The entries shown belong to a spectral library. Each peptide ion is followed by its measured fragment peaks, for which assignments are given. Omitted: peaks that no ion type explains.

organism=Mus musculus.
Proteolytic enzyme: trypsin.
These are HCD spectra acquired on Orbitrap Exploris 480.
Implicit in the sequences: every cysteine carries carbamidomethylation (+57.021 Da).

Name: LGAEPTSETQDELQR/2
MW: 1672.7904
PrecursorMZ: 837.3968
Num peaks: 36
129.066 54 internal-GA
143.119 18 a2
171.113 365 b2
173.092 27 internal-AE-CO
175.119 99 y1
181.096 23 internal-PT-H2O
199.107 82 internal-PT
201.087 107 internal-AE
242.150 329 b3
258.109 114 internal-GAE
298.140 40 internal-AEP
303.177 48 y2
343.197 139 a4
371.192 119 b4
415.182 42 internal-EPTS
416.261 74 y3
516.227 18 internal-PTSET
544.252 22 y9-H2O²⁺
545.304 147 y4
643.305 79 y5-NH3
644.287 20 internal-PTSETQ
652.309 351 y11²⁺
660.330 110 y5
788.390 110 y6
889.437 296 y7
1000.473 29 y8-H2O
1001.458 20 y8-NH3
1018.479 165 y8
1087.500 18 y9-H2O
1105.511 343 y9
1188.557 23 y10-H2O
1206.561 215 y10
1285.602 69 y11-H2O
1303.612 999 y11
1414.652 20 y12-H2O
1432.661 28 y12
Est. probability: 90%

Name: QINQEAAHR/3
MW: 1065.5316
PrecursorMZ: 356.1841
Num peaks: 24
110.071 830 immonium H
112.087 90 immonium R-NH3
156.593 216 y2²⁺
175.119 818 y1
192.111 179 y3²⁺
214.155 165 a2
224.140 124 b2-H2O
225.123 88 b2-NH3
227.630 142 y4²⁺
243.109 143 internal-NQ
283.146 133 y5-H2O²⁺
295.151 87 y2-NH3
312.177 488 y2
338.181 393 b3-H2O
339.166 168 b3-NH3
347.666 319 y6-NH3²⁺
383.215 807 y3
454.251 999 y4
466.238 260 b4-H2O
467.230 115 b4-NH3
565.281 211 y5-H2O
583.295 392 y5
595.281 114 b5-H2O
694.328 103 y6-NH3
Est. probability: 99%

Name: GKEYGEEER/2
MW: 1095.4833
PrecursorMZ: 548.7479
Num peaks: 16
112.087 112 immonium R-NH3
136.076 191 immonium Y
169.098 115 b2-NH3
175.120 379 y1
186.124 359 b2
268.131 74 b5²⁺
297.157 171 b3-H2O
301.130 532 y5-H2O²⁺
304.162 218 y2
315.167 233 b3
433.206 145 y3
562.252 105 y4
619.262 483 y5
782.332 947 y6
893.375 208 y7-H2O
911.374 999 y7
Est. probability: 99%